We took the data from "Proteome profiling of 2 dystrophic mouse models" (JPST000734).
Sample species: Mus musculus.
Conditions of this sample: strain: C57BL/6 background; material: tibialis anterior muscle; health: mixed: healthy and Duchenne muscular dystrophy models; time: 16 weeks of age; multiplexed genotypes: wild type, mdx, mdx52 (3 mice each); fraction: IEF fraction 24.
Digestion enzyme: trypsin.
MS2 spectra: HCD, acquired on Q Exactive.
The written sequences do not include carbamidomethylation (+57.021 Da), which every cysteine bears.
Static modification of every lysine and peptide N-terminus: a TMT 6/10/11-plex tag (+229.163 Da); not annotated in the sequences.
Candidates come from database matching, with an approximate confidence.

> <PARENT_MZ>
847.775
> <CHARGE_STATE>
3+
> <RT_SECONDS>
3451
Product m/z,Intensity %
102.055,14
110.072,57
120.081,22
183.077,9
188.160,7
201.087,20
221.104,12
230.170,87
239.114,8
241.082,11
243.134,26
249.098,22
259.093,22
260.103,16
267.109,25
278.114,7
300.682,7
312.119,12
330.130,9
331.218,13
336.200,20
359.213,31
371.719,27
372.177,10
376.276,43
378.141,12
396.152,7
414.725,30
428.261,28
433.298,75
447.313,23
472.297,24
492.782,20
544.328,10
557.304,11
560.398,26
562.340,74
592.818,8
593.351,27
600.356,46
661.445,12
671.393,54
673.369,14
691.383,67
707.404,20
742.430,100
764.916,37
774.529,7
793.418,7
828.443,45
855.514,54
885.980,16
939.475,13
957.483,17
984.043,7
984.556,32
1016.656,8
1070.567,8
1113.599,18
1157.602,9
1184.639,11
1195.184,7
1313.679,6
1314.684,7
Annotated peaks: 376.276 [y_1 +K]; 433.298 [y_2 +G]; 562.340 [y_3 +E]; 691.383 [y_4 +E]; 828.443 [y_5 +H]; 414.725 [y_5^2]; 957.483 [y_6 +E]; 1070.567 [y_7 +L]; 1157.602 [y_8 +S]; 359.213 [b_1 +E]; 472.297 [b_2 +L]; 600.356 [b_3 +Q]; 671.393 [b_4 +A]; 742.430 [b_5 +A]; 855.514 [b_6 +L]; 984.556 [b_7 +E]; 1113.599 [b_8 +E]; 1184.639 [b_9 +A]; 1313.679 [b_10 +E]; 544.328 [y_3-H2O]; 673.369 [y_4-H2O]; 939.475 [y_6-H2O]; 331.218 [a_1]; 183.077 [int. EA-H2O]; 201.087 [int. EA]; 239.114 [int. EH-CO]; 241.082 [int. EE-H2O]; 243.134 [int. LE]; 249.098 [int. EH-H2O]; 259.093 [int. EE]; 267.109 [int. EH]; 312.119 [int. EEA-H2O]; 330.130 [int. EEA]; 372.177 [int. LEE]; 378.141 [int. EHE-H2O]; 396.152 [int. EHE]; 102.055 [imm E]; 110.072 [imm H]; 230.170 [whole tag]; 1314.684 [b_10 iso1]
Suggested sequence: ELQAALEEAEASLEHEEGK - 50% or EIQAALEEAEASLEHEEGK - 50%
Neutral mass: 2540.303 Da